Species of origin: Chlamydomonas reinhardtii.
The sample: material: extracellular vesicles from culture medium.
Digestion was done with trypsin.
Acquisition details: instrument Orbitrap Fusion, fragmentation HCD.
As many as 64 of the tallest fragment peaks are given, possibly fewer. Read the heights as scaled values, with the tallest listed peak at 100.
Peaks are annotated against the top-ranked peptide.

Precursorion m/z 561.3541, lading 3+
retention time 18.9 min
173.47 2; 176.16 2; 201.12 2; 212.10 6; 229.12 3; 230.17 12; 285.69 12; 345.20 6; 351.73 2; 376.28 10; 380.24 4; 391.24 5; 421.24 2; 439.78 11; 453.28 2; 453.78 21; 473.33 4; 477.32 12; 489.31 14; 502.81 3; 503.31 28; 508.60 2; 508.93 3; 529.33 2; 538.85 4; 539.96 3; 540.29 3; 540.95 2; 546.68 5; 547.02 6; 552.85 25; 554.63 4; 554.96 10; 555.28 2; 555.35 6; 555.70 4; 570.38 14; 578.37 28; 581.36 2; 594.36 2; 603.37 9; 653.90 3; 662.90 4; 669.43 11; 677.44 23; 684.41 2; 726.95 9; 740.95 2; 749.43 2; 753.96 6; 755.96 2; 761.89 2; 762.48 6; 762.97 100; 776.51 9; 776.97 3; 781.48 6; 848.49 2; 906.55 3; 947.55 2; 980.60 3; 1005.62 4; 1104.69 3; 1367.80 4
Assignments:
376.28  y1
477.32  y2
578.37  y3
677.44  y4
776.51  y5
980.60  y7
669.43  y8++
345.20  b1
351.73  b2++
380.24  b3++
906.55  b4
453.78  b4++
1005.62  b5
503.31  b5++
1104.69  b6
552.85  b6++
603.37  b7++
594.36  b7-H2O++
555.35  parent-H2O+++
201.12  int(VT)
230.17  tag ion
Putative peptide: [+229.1629]-DK[+229.1629]GFVVTTK[+229.1629]
Conf.: secure, 99%
Alternatives: none in contention
PTMs: a TMT 6/10/11-plex tag on the N-terminus, a TMT 6/10/11-plex tag on K2 and a TMT 6/10/11-plex tag on K9
Molecular formula: C69[13C]12H135N14[15N]3O20
Monoisotopic mass: 1681.0383 Da
Share of listed intensity explained: 44%
Bonds covered: 8 of 8
From protein: Argonaute-like protein (CHLRE_16g689647v5, A0A2K3CW87)
Residues: 276-284
Species: Chlamydomonas reinhardtii
Observed mass: 1681.040 Da
Order not fixed by the main ion series: none